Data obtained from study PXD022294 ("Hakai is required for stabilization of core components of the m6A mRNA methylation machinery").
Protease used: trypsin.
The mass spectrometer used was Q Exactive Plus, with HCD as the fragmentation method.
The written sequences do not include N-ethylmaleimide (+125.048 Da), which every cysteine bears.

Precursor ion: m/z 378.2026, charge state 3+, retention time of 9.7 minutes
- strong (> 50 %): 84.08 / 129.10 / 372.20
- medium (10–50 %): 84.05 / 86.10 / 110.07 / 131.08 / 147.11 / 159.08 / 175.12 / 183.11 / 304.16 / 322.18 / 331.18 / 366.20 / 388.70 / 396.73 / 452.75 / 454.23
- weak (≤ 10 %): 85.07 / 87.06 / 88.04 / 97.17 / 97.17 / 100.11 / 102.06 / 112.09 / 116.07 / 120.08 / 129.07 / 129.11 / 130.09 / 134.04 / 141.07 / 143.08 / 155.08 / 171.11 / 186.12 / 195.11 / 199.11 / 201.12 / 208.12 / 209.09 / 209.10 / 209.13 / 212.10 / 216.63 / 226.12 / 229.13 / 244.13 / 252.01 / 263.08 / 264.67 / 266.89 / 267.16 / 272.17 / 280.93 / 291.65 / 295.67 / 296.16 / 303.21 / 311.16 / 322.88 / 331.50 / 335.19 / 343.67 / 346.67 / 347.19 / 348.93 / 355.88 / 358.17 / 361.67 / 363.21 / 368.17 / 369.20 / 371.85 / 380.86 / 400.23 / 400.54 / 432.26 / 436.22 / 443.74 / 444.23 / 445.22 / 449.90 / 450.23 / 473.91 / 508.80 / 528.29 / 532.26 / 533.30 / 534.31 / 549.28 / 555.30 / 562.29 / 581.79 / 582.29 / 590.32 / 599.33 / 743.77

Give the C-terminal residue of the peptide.
R, that is, arginine.

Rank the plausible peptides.
EVKDAGTKER
Confidence: near certain
Runners-up: none

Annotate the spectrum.
* 372.20 = prec-H2O^3
* 84.08 = imm K-NH3
* 331.18 = y6^2
* 454.23 = b4-H2O
* 175.12 = y1
* 322.18 = y6-H2O^2
* 304.16 = y2
* 84.05 = imm E-H2O
* 452.75 = y8^2
* 388.70 = y7^2
* 102.06 = a1
* 432.26 = y3
* 201.12 = a2
* 267.16 = y4^2
* 208.12 = y3-NH3^2
* 112.09 = imm R-NH3
* 582.29 = b6-H2O
* 335.19 = y9^3
* 295.67 = y5^2
* 443.74 = y8-H2O^2
* 216.63 = y3^2
* 444.23 = y8-NH3^2
* 88.04 = imm D
* 533.30 = y4
* 590.32 = y5